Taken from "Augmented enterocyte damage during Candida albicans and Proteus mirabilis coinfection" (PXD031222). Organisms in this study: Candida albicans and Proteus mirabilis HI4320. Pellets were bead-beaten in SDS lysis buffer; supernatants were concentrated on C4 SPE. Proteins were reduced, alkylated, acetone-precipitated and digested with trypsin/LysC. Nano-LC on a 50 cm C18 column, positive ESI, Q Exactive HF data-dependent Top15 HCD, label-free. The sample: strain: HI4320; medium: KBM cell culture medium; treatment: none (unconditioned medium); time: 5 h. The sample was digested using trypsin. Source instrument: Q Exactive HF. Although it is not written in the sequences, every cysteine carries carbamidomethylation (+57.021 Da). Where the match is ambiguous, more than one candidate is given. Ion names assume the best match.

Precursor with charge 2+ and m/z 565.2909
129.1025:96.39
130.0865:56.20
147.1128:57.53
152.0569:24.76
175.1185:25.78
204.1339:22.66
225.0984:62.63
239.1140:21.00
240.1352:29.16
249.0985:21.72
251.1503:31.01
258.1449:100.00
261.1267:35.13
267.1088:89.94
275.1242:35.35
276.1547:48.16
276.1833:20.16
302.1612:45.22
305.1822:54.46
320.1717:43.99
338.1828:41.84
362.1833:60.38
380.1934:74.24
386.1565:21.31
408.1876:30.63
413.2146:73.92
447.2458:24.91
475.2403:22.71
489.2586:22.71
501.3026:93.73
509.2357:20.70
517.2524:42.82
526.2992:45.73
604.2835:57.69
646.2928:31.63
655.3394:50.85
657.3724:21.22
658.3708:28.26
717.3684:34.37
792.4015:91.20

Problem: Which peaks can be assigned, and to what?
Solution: 147.1128: y1 +K; 276.1547: y2 +E; 413.2146: y3 +H; 526.2992: y4 +L; 655.3394: y5 +E; 792.4015: y6 +H; 338.1828: b3 +LSH; 475.2403: b4 +H; 604.2835: b5 +E; 717.3684: b6 +L; 129.1025: y1-18; 130.0865: y1-17; 258.1449: y2-18; 320.1717: b3-18; 447.2458: a4; 362.1833: int HEL-18; 380.1934: int HEL; 509.2357: int ELHE; 517.2524: int HHEL

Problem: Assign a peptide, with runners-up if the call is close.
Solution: LSHHELHEK
Estimated confidence: 0.99

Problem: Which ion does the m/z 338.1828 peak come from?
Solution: At m/z 338.1828: b3, corresponding to the first 3 residues (LSH), charge 1+.

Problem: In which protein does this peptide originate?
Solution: Magnesium transporter MgtE (PMI1580, B4EY94, Proteus mirabilis), residues 52 to 60.

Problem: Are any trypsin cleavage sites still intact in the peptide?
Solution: No, none.

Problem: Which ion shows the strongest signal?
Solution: m/z 258.1449 is y2-18: the last 2 residues (EK), charge 1+ after loss of water.